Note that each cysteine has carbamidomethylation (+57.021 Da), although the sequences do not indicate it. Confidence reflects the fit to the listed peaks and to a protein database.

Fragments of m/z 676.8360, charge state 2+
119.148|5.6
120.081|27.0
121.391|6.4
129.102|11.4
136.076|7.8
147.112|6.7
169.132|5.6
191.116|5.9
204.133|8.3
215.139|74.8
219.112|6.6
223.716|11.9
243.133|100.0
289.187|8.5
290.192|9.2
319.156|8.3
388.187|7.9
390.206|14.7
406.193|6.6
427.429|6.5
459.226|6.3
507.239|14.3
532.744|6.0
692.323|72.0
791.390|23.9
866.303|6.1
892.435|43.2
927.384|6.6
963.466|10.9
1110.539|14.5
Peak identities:
147.11,y1 +K
204.13,y2 +G
319.16,y3 +D
406.19,y4 +S
507.24,y5 +T
692.32,y7 +GQ
791.39,y8 +V
892.44,y9 +T
963.47,y10 +A
1110.54,y11 +F
243.13,b2 +LE
390.21,b3 +F
129.10,y1-H2O
388.19,y4-H2O
215.14,a2
191.12,FA-CO internal
219.11,FA internal
120.08,immonium F
Best match: LEFATVGQTSDGK (very strong, 99%)
PTMs: none | Monoisotopic mass: 1351.6620 Da | Mass error: -3.3 ppm | Backbone bonds with an ion: 10 of 12 | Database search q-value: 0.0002 | Protein: Proteasome subunit alpha type (BJF96_g8002, A0A2J8FMZ3) | Location: 210-222 | Order not fixed by the main ion series: L1-E2, G7-Q8

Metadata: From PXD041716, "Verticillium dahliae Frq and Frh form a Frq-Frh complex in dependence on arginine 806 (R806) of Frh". Organism(s): Verticillium dahliae JR2. The study tests whether the clock proteins Frq and Frh of the plant pathogenic fungus Verticillium dahliae form a complex, and whether this depends on arginine 806 of Frh. GFP pull-downs from strains expressing Frh-GFP or Frh(R806H)-GFP were compared with a wild-type control carrying free GFP, in three biological replicates. Experimental condition: strain: JR2; material: mycelium; medium: simulated xylem medium; time: 2 days; extract: GFP pull-down eluate. Protease: trypsin. Analysis was carried out on Q Exactive HF. These are deconvoluted peaks, so an ion of higher charge, the precursor included, can appear at its 1+ m/z.